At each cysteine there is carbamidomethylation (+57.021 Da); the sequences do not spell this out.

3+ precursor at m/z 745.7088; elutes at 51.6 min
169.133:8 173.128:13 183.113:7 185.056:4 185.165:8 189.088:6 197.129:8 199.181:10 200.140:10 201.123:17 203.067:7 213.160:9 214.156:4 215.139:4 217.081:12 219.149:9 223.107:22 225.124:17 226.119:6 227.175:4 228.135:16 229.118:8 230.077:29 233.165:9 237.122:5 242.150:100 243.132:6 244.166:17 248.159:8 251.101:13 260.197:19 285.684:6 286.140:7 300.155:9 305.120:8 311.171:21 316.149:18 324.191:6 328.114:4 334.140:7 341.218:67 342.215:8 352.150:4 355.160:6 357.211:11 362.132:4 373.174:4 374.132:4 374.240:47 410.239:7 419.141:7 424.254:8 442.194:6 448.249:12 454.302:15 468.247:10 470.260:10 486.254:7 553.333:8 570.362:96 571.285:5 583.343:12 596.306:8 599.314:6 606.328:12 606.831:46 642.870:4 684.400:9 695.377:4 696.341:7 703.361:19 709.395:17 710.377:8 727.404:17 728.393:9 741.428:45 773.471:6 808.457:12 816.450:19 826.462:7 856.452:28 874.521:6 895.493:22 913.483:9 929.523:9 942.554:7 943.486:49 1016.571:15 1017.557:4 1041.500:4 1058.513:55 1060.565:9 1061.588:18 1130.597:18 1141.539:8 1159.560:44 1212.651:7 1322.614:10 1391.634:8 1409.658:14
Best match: IQVIEGSVSYTDSDGNPVNLK [99%]
Modifications: none; Calculated monoisotopic mass: 2234.1067 Da; Precursor error: -0.9 ppm; Intensity explained: 67%; Cleavages seen: 16 of 20; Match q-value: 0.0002; Protein match: Uncharacterized protein (PSYICH_LOCUS5795, A0A9P0GCT4); Residues: 88-108; Measured neutral mass: 2234.105 Da; Residues the ladder does not order: I1-Q2, G6-S7, P17-V18, L20-K21
Interpreted peaks: 169.13 = int PV-CO | 185.06 = int DS-H2O | 185.17 = int VI-CO | 189.09 = int TD-CO | 197.13 = int PV | 200.14 = int QV-CO | 203.07 = int DS | 213.16 = int VI | 214.16 = a(2) | 215.14 = int IE-CO | 217.08 = int TD | 223.11 = int SY-CO | 225.12 = b(2)-NH3 | 228.14 = int QV | 242.15 = b(2) | 243.13 = int IE | 251.10 = int SY | 260.20 = y(2) | 285.68 = y(5)(2+) | 300.16 = int IEG | 311.17 = int NPV | 324.19 = b(3)-NH3 | 334.14 = int SYT-H2O | 341.22 = b(3) | 352.15 = int SYT | 357.21 = y(3)-NH3 | 373.17 = int EGSV | 374.13 = int SDGN | 374.24 = y(3) | 419.14 = int TDSD | 424.25 = int PVNL | 454.30 = b(4) | 470.26 = int QVIE | 553.33 = y(5)-NH3 | 570.36 = y(5) | 571.29 = y(11)-H2O(2+) | 583.34 = b(5) | 684.40 = y(6) | 709.40 = b(7)-H2O | 710.38 = b(7)-NH3 | 727.40 = b(7) | 741.43 = y(7) | 808.46 = b(8)-H2O | 826.46 = b(8) | 856.45 = y(8) | 895.49 = b(9)-H2O | 943.49 = y(9) | 1058.51 = y(10) | 1141.54 = y(11)-H2O | 1159.56 = y(11) | 1322.61 = y(12) | 1391.63 = y(13)-H2O | 1409.66 = y(13)

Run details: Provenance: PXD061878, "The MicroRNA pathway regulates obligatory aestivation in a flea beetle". This sample is of Psylliodes chrysocephalus origin. Protease used: trypsin. The spectra come from Q Exactive, and fragmentation was by HCD.